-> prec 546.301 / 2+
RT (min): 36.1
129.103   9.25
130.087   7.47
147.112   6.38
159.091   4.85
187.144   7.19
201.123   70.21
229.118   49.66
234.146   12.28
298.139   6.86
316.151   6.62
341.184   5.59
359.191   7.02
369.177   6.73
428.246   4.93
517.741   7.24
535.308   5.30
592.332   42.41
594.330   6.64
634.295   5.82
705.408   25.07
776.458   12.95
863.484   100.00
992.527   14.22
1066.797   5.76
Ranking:
1. VESAIGTTVSK 99%
PTMs: none
Formula: C46H82N12O18
Matched intensity: 89%
Backbone bonds with an ion: 8 of 10
Protein: Cytosolic-abundant heat soluble protein 3 (CAHS3, J7M3T1)
Residues: 260-270
Observed mass: 1090.587 Da
Order not fixed by the main ion series: T7-V9
Fragment annotation:
129.103,y1-H2O
130.087,y1-NH3
147.112,y1
201.123,a2
229.118,b2
234.146,y2
298.139,b3-H2O
316.151,b3
359.191,int(GTTV)
369.177,b4-H2O
535.308,y5
592.332,y6
705.408,y7
776.458,y8
863.484,y9
992.527,y10

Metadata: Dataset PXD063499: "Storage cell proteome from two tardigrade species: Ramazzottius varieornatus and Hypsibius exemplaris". Species in the dataset: Ramazzottius varieornatus and Hypsibius exemplaris. Sample conditions: material: storage cells; treatment: starved 48 h. Digestion protease: trypsin. Instrument = Orbitrap Exploris 480; fragmentation = HCD.